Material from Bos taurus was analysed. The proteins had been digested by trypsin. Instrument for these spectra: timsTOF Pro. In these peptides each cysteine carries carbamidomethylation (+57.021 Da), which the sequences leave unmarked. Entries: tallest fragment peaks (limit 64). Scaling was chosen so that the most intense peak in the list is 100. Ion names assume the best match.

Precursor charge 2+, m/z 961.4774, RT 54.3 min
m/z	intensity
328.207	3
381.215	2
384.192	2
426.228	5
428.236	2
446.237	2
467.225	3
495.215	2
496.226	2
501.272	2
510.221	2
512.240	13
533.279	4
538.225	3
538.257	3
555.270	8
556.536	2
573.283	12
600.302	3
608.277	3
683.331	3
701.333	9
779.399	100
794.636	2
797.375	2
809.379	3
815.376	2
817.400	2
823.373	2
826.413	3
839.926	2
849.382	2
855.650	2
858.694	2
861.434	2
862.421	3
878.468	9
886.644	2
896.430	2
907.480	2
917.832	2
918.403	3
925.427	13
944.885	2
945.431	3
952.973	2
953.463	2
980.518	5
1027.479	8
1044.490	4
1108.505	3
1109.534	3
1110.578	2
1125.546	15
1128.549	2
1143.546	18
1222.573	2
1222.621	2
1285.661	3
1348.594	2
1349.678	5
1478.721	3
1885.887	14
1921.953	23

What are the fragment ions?
384.192 = y3, 512.240 = y4, 779.399 = y7, 878.468 = y8, 1349.678 = y12, 1478.721 = y13, 861.434 = y16(2+), 573.283 = b6, 701.333 = b7, 815.376 = b8, 1044.490 = b10, 1143.546 = b11, 495.215 = y4-NH3, 817.400 = y15-NH3(2+), 426.228 = b5-H2O, 555.270 = b6-H2O, 683.331 = b7-H2O, 797.375 = b8-H2O, 925.427 = b9-H2O, 1027.479 = b10-NH3, 1125.546 = b11-H2O, 1222.621 = b12-H2O, 952.973 = precursor-NH3(2+), 1921.953 = precursor, 533.279 = PGIQH internal

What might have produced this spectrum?
SIATAEQNQTVPGIQHDL
Reliability: high, 99%